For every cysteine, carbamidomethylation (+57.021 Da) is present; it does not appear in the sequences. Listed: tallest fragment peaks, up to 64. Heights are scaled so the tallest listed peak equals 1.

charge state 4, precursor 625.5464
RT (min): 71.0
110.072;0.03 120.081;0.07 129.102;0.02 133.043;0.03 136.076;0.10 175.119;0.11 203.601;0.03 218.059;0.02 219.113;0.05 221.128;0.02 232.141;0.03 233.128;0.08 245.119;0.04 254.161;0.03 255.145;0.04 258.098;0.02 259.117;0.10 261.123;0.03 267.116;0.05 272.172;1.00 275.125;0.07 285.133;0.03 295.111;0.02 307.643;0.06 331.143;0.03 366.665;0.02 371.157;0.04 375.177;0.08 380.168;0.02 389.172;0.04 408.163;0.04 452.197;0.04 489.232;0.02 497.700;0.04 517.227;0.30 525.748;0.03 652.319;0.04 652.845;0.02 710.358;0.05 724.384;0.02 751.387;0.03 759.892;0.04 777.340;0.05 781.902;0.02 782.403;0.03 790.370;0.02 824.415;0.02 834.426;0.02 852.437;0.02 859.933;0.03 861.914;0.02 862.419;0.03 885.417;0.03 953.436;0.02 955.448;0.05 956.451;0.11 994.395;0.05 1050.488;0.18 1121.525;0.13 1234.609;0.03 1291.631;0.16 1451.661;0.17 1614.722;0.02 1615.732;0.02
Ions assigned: y1 +R (175.119), y2 +P (272.172), y13++ (781.902), y14++ +C (861.914), b2 +HH (275.125), b3 +N (389.172), b4 +Q (517.227), b4++ (259.117), b5++ +P (307.643), b6 +Y (777.340), b8 +CG (994.395), b8++ (497.700), y2-H2O (254.161), y2-NH3 (255.145), y10-H2O++ (652.319), b3-H2O (371.157), b6-H2O++ (380.168), a4 (489.232), int CG (218.059), int PY-CO (233.128), int PY (261.123), int CGI (331.143), imm(H) (110.072), imm(F) (120.081), imm(C(cam)) (133.043), imm(Y) (136.076), y13++ iso1 (782.403), y14++ iso1 (862.419)
Sequence: HHNQPYCGIAPYIREFEDPR - good, 90%
Modified residues: only the fixed ones | Theoretical neutral mass: 2498.1550 Da | Precursor mass error: +0.6 ppm | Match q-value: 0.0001 | Protein match: U1 small nuclear ribonucleoprotein 70 kDa (Snrnp70, Q62376) | Location: 33-52 | Organism: Mus musculus

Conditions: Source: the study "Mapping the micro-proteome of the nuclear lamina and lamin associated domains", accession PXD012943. The sample analysed here came from Mus musculus. The peptides come from proteins digested with trypsin. MS/MS on LTQ Orbitrap, fragmentation by HCD.